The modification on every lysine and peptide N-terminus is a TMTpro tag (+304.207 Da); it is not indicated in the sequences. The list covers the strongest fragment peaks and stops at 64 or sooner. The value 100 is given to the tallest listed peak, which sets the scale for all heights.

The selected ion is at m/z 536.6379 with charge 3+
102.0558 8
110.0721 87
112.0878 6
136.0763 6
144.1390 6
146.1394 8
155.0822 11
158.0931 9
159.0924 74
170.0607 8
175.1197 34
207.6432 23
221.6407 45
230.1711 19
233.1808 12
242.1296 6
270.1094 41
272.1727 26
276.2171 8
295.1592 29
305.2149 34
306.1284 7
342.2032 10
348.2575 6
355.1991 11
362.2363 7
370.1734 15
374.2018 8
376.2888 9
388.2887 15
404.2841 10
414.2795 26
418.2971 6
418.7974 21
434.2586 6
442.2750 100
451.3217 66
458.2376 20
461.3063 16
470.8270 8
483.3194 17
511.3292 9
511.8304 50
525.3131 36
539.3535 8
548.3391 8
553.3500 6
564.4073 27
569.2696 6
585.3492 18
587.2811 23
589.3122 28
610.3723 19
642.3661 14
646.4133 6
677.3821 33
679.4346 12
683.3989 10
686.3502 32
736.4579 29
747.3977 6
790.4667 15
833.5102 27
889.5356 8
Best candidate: HM[Oxidation]WPGDIK
Confidence in the match: high
Next best: -
Mods: oxidation on M2
Molecular formula: C61[13C]14H116N14[15N]4O18S
Mass error: +8.2 ppm
Explained intensity: 51%
Backbone bonds with an ion: 7 of 7
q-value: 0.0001
Neutral mass: 1606.892 Da
Matched peaks: 451.3217 y1, 564.4073 y2, 679.4346 y3, 736.4579 y4, 833.5102 y5, 442.2750 b1, 221.6407 b1++, 589.3122 b2, 295.1592 b2++, 525.3131 b2-CH4SO, 414.2795 a1, 747.3977 a3, 155.0822 int PG, 270.1094 int PGD, 110.0721 imm H, 159.0924 imm W, 305.2149 tag ion

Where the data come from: organism=Mus musculus. Sample details: run type: fraction series; material: liver; fraction: 48. Digestion was done with trypsin. Setup: Orbitrap Exploris 480, HCD.